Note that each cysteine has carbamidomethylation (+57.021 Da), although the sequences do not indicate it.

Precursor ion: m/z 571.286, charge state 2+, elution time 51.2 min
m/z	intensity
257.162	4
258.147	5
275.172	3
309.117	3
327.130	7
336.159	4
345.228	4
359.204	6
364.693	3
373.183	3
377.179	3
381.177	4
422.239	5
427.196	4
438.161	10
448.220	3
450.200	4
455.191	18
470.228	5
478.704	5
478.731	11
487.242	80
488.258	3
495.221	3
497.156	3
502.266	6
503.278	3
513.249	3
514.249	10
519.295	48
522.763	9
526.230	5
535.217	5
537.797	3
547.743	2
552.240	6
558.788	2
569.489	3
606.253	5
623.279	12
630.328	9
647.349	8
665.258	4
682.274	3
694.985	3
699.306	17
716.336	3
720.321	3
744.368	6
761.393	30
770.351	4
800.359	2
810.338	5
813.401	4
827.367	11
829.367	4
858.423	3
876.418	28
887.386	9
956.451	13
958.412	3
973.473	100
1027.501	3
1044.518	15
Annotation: 275.17: y2 +QK; 422.24: y3 +F; 519.30: y4 +P; 647.35: y5 +Q; 761.39: y6 +N; 876.42: y7 +D; 973.47: y8 +P; 487.24: y8(2+); 1044.52: y9 +A; 522.76: y9(2+); 381.18: b4; 495.22: b5 +N; 623.28: b6 +Q; 720.32: b7 +P; 257.16: y2-H2O; 258.15: y2-NH3; 502.27: y4-NH3; 630.33: y5-NH3; 744.37: y6-NH3; 858.42: y7-H2O; 956.45: y8-NH3; 478.73: y8-NH3(2+); 514.25: y9-NH3(2+); 606.25: b6-NH3; 327.13: internal PDN; 455.19: internal PDNQ; 552.24: internal PDNQP; 699.31: internal PDNQPF
Proposed sequence: PAPDNQPFQK, probability 0.99
Modified residues: none; Intensity explained: 76%; Bonds covered: 8 of 9; Measured neutral mass: 1140.557 Da

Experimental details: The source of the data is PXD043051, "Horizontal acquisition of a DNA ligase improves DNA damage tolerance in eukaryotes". Organism: Adineta vaga. Conditions of this sample: material: whole animal soluble protein extract. Proteins were proteolysed with trypsin. Measured on timsTOF Pro.